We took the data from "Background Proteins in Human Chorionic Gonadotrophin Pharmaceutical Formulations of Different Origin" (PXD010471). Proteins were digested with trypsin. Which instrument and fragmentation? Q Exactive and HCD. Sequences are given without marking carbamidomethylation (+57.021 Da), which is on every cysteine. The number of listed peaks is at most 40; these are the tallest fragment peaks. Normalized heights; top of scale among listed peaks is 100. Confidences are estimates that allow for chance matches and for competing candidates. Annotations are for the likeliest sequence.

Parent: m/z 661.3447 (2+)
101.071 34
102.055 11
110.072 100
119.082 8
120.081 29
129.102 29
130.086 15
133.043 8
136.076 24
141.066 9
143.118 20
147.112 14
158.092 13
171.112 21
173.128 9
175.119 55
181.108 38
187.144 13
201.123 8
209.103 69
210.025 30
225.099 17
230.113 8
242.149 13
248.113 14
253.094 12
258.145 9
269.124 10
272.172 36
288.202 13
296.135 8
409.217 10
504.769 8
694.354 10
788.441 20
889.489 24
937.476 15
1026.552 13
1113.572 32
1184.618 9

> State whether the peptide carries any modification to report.
The answer is no.

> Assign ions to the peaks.
y1 at 175.119, y2 at 288.202, y7 at 788.441, y8 at 889.489, y9 at 1026.552, y10 at 1113.572, y11 at 1184.618, b2 at 209.103, b3 at 296.135, y1-NH3 at 158.092, y9-H2O^2 at 504.769, a2 at 181.108, int IG-CO at 143.118, int IG at 171.112, int SH at 225.099, immonium H at 110.072

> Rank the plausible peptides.
1. HASHTGSWIGLR (99%)

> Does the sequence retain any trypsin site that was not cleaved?
Missed sites: 0.